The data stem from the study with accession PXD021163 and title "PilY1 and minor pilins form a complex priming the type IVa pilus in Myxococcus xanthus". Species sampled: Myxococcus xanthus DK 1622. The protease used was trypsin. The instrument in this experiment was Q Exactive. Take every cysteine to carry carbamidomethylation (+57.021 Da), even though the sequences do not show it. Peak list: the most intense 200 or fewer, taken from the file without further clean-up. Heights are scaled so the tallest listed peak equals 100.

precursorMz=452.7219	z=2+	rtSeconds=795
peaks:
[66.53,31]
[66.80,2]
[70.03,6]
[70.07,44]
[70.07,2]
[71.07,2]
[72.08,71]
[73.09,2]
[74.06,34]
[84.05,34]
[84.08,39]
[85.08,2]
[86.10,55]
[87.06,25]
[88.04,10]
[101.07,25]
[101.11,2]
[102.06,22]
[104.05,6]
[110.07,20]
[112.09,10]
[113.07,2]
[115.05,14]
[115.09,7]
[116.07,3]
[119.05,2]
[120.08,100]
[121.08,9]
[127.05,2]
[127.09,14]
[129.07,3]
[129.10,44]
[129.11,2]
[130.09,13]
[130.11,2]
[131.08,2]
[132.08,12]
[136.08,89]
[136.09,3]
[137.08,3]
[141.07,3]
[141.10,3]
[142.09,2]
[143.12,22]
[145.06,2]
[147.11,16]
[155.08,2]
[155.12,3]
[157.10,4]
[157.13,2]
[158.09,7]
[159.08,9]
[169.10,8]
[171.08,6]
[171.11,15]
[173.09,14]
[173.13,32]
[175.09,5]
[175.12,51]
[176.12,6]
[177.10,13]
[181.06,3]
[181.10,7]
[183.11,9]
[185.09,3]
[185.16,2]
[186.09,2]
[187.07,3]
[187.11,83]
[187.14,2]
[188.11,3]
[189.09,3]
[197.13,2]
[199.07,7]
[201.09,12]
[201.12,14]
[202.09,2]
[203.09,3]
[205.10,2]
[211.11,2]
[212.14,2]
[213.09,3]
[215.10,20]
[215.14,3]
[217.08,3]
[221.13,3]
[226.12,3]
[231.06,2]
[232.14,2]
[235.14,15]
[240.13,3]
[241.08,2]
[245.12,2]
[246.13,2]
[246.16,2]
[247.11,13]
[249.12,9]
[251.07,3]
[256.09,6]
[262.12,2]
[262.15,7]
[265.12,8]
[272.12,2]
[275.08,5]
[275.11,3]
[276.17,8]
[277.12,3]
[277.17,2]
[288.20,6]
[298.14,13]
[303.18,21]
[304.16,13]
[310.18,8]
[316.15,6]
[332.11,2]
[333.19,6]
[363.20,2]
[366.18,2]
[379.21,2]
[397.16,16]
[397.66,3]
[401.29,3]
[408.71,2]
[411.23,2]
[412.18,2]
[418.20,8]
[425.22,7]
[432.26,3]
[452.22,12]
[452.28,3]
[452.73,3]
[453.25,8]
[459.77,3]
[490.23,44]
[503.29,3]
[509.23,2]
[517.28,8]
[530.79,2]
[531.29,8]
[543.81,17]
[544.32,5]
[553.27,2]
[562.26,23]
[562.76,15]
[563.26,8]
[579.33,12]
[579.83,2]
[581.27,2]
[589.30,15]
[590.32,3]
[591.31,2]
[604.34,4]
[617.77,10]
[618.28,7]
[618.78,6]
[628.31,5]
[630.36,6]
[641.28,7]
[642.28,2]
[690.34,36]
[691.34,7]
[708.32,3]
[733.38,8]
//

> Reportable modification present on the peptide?
The answer is no.

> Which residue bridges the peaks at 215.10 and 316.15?
The gap amounts to 101.05; the matching residue is threonine (T) at residue mass 101.05.

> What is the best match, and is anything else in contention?
1. DVTVGEER (prob. 98%)

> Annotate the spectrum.
72.08	imm(V)
73.09	imm(V) 13C
74.06	imm(T)
84.05	imm(E-18)
88.04	a1
102.06	imm(E)
112.09	imm(R-17)
129.11	imm(R)
158.09	y1-17
175.12	y1
176.12	y1 13C
187.11	a2
188.11	a2 13C
215.10	b2
298.14	b3-18
304.16	y2
316.15	b3
490.23	y4
589.30	y5
690.34	y6
691.34	y6 13C